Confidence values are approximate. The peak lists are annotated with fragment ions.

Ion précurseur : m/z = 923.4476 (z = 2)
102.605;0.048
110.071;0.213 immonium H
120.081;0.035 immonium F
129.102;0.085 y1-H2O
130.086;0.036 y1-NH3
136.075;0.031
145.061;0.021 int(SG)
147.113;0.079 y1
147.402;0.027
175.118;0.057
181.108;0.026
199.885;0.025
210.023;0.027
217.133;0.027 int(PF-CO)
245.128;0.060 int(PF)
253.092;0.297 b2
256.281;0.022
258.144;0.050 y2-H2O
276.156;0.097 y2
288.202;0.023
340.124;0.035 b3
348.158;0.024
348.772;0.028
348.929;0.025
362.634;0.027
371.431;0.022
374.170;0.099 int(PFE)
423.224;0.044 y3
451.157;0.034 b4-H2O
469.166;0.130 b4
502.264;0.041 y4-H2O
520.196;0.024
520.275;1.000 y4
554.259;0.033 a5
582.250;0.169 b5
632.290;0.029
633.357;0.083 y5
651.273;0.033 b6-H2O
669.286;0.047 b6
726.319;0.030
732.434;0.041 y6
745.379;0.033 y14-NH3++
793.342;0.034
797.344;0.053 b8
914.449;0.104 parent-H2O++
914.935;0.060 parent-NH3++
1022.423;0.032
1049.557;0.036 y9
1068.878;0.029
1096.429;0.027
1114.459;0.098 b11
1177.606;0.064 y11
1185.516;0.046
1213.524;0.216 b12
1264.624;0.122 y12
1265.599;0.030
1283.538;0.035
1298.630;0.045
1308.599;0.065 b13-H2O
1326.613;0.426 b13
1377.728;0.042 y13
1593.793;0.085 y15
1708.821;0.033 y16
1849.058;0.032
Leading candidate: HDSEISGATSEVIPFEK
Assignment confidence: 99%
Elemental formula: C80H124N20O30
Precursor error: +0.8 ppm
Measured neutral mass: 1844.881 Da
Residues whose order the peaks leave open: G7-A8, T9-E11

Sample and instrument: organism=Marchantia polymorpha. Sample conditions: run type: fraction series; material: thallus with rhizoids; pooled conditions: Tak-1, Tak-2, Mpfer-1, Mpmri-1; extract: strong cation exchange fractionation; fraction: SCX fraction 7. The digestion used trypsin. The instrument was Q Exactive Plus, and the fragmentation method was HCD.